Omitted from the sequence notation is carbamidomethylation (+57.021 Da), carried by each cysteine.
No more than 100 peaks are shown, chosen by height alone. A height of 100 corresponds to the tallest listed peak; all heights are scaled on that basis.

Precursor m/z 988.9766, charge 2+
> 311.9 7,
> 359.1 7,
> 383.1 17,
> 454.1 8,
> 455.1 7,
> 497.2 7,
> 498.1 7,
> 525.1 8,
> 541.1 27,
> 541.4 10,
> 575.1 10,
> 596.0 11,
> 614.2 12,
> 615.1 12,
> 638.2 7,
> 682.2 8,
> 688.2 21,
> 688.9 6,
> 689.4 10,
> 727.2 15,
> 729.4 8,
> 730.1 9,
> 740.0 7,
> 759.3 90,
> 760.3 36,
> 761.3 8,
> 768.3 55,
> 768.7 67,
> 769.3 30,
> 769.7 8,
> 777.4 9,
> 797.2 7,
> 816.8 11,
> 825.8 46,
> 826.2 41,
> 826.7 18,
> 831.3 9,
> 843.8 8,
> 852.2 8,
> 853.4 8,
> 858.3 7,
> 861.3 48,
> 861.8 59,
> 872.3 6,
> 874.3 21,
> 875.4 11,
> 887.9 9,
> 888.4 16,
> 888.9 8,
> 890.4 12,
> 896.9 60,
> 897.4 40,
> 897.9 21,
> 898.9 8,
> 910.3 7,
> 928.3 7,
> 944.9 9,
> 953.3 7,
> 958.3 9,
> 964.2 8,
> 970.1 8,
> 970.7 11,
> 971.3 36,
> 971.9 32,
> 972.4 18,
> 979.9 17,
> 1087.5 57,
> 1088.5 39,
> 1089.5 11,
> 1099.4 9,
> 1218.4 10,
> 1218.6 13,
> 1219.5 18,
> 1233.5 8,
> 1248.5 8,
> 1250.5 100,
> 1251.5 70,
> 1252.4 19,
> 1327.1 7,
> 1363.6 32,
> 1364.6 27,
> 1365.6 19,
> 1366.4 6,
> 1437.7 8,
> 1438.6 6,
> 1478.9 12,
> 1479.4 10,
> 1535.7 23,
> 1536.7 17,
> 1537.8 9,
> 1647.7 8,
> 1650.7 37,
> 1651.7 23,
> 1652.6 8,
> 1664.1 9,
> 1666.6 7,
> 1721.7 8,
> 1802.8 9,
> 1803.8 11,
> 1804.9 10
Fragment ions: 383.1 y(3)+; 454.1 y(4)+; 541.1 y(5)+; 688.2 y(6)+; 759.3 y(7)+; 874.3 y(8)+; 1087.5 y(10)+; 1250.5 y(11)+; 1363.6 y(12)+; 682.2 y(12)++; 740.0 y(13)++; 1535.7 y(14)+; 768.7 y(14)++; 1650.7 y(15)+; 825.8 y(15)++; 1721.7 y(16)+; 861.8 y(16)++; 896.9 y(17)++; 953.3 y(18)++; 614.2 b(7)+; 727.2 b(8)+; 890.4 b(9)+; 1218.6 b(12)+; 1802.8 b(18)+; 1233.5 y(11)-NH3+; 816.8 y(15)-H2O++; 887.9 y(17)-H2O++; 872.3 b(9)-H2O+; 1647.7 b(17)-H2O+; 979.9 precursor-H2O++; 760.3 y(7)+ iso1; 875.4 y(8)+ iso1; 1088.5 y(10)+ iso1; 1251.5 y(11)+ iso1; 1364.6 y(12)+ iso1; 1536.7 y(14)+ iso1; 1651.7 y(15)+ iso1; 1803.8 b(18)+ iso1
Leading candidate: ALAAN[Deamidated]GDIYVNDAFSAAHR
Probability correct: 0.98
PTMs: deamidation on N5
Monoisotopic mass: 1975.9388 Da
Mass error: -0.1 ppm

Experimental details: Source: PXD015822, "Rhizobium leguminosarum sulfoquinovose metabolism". The biological material was derived from Rhizobium cf. leguminosarum. Digest: trypsin. Fragmentation: CID; instrument: LTQ Orbitrap Elite. Low-resolution MS/MS; allow 0.5 m/z on fragment masses.